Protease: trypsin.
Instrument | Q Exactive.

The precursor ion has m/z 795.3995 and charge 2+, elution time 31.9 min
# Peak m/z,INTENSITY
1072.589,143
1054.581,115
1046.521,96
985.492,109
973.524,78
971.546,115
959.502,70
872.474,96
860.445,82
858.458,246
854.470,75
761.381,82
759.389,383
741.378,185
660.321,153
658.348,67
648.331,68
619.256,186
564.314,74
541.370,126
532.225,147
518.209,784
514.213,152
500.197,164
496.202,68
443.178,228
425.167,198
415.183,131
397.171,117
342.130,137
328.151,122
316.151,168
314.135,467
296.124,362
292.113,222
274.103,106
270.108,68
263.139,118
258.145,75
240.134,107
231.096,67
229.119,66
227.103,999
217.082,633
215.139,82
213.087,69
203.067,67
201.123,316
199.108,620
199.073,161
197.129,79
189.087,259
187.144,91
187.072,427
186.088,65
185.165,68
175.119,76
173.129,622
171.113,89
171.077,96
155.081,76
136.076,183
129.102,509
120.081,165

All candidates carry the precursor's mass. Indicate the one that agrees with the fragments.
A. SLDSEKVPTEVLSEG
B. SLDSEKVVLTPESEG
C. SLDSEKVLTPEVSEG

B, SLDSEKVVLTPESEG. Ion types: b and y; matched: 6 for A, 11 for B and 8 for C.

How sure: 0.99
Fragment ions: 173.129: a2 | 187.072: y2-H2O | 201.123: b2 | 274.103: y3-H2O | 292.113: y3 | 296.124: PES-H2O internal | 314.135: PES internal | 316.151: b3 | 328.151: TPE internal | 415.183: TPES internal | 443.178: PESE internal | 500.197: y5-H2O | 514.213: b5-H2O | 518.209: y5 | 532.225: b5 | 619.256: y6 | 660.321: b6 | 741.378: b7-H2O | 759.389: b7 | 858.458: b8 | 971.546: b9 | 1054.581: b10-H2O | 1072.589: b10